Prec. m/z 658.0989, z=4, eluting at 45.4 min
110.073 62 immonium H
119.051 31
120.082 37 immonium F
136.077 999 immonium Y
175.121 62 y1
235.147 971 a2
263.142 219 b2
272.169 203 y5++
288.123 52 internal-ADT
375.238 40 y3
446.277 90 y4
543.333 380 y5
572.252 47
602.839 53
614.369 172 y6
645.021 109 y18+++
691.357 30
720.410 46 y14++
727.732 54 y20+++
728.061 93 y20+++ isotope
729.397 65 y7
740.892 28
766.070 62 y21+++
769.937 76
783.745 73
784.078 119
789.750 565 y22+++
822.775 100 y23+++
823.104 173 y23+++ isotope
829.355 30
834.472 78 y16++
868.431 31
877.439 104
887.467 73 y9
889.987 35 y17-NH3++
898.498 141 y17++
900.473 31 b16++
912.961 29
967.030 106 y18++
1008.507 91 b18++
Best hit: YVADTFHQEVRPISVGTDAPASIR
Estimated probability: 0.99
Alternatives: none close
Mods: none; Chemical formula: C116H181N33O37; Theoretical neutral mass: 2628.3296 Da; Error: +14.0 ppm; Share of listed intensity explained: 89%; Bond coverage: 16 of 23; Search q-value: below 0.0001; Measured neutral mass: 2628.366 Da; Order not fixed by the main ion series: T5-F6, E9-V10, R11-V15, S22-I23

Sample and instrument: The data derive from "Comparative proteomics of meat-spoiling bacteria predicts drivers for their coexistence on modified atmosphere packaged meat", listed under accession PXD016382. Sample conditions: material: bacterial cells; medium: meat simulation medium; time: exponential growth phase. Cleavage enzyme: trypsin. Fragmentation: HCD; instrument: Q Exactive HF-X.